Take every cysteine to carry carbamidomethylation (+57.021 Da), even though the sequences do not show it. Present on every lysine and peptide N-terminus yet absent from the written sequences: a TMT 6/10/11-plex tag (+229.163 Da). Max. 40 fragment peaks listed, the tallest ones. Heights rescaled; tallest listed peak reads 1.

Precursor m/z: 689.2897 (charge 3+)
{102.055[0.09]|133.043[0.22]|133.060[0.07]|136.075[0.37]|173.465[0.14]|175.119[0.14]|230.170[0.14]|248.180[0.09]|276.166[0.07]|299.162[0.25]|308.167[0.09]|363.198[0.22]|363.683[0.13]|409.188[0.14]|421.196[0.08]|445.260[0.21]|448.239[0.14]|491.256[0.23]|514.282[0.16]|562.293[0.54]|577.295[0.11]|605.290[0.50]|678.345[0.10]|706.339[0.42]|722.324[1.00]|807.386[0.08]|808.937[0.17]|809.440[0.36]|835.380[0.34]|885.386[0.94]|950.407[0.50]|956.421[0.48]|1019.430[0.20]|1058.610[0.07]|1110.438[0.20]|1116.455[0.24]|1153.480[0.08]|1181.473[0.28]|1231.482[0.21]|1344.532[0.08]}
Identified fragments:
175.119: y(1)
276.166: y(2)
363.198: y(3)
491.256: y(4)
562.293: y(5)
722.324: y(6)
885.386: y(7)
956.421: y(8)
1116.455: y(9)
1231.482: y(10)
445.260: b(3)
605.290: b(4)
706.339: b(5)
835.380: b(6)
950.407: b(7)
1110.438: b(8)
1181.473: b(9)
1344.532: b(10)
577.295: a(4)
678.345: a(5)
807.386: a(6)
1153.480: a(9)
102.055: Imm-E
133.043: Imm-C(cam)
136.075: Imm-Y
230.170: intact tag
Best hit: TGGCTEDCAYCAQSTR
Confidence: almost certain, 99%
PTMs: only the fixed ones; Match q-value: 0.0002; From protein: biotin synthase (CTHT_0019570, G0S341); Taxon: Chaetomium thermophilum; Stretches of unproven order: T1-G3

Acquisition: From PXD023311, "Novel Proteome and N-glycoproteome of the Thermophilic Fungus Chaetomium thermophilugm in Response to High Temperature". Species sampled: Thermochaetoides thermophila. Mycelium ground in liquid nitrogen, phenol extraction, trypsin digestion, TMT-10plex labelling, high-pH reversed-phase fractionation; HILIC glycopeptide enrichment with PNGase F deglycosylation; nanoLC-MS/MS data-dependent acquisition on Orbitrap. Proteins were digested with trypsin. Spectra from Q Exactive Plus, fragmentation method HCD.